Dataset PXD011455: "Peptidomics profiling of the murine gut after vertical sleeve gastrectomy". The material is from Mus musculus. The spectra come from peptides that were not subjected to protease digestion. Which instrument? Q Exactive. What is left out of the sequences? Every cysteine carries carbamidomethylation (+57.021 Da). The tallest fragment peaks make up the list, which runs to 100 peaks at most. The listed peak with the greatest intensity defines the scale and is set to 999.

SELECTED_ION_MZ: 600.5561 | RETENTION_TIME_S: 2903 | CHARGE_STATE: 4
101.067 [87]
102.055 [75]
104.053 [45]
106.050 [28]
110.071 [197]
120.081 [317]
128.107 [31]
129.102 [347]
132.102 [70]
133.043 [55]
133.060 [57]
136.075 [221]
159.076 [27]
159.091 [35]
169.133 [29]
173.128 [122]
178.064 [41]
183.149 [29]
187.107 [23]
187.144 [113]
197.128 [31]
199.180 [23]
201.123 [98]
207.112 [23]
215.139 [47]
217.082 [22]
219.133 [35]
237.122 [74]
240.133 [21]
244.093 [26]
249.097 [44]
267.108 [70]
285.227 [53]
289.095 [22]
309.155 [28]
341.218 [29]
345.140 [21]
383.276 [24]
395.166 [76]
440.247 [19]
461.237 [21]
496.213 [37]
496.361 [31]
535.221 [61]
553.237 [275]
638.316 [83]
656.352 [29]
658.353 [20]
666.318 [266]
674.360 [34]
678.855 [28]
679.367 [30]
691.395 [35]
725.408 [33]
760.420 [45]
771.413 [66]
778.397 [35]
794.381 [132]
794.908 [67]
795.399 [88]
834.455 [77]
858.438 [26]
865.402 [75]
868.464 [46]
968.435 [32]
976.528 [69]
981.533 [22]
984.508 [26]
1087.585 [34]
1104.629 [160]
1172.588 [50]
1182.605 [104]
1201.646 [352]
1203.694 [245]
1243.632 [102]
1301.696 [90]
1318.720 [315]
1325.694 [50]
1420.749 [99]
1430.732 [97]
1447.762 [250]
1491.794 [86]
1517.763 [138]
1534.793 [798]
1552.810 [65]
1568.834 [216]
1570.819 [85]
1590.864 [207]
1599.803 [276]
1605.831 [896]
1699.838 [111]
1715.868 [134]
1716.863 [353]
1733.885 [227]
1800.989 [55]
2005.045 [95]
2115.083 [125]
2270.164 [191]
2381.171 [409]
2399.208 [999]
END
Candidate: (ac)-SHQTGIQASEDVKEIFARARN
Conf.: 0.99
Runners-up: none
Chemical formula: C101H163N33O35
From protein: Twinfilin-1 (Twf1, Q91YR1)
Location: 2-22
Measured neutral mass: 2398.195 Da
Labelled peaks: 133.060 (y1), 976.528 (y8), 1104.629 (y9), 1203.694 (y10), 1318.720 (y11), 440.247 (y11(3+)), 1447.762 (y12), 1534.793 (y13), 1605.831 (y14), 1733.885 (y15), 2005.045 (y18), 2270.164 (y20), 267.108 (b2), 395.166 (b3), 496.213 (b4), 553.237 (b5), 666.318 (b6), 794.381 (b7), 1301.696 (y11-NH3), 1430.732 (y12-NH3), 1517.763 (y13-NH3), 794.908 (y14-NH3(2+)), 1715.868 (y15-H2O), 1716.863 (y15-NH3), 858.438 (y15-H2O(2+)), 2115.083 (y19-H2O), 249.097 (b2-H2O), 535.221 (b5-H2O), 102.055 (a1), 2399.208 (parent), 159.076 (internal TG), 217.082 (internal SE), 461.237 (internal EIFA), 110.071 (H immonium), 120.081 (F immonium)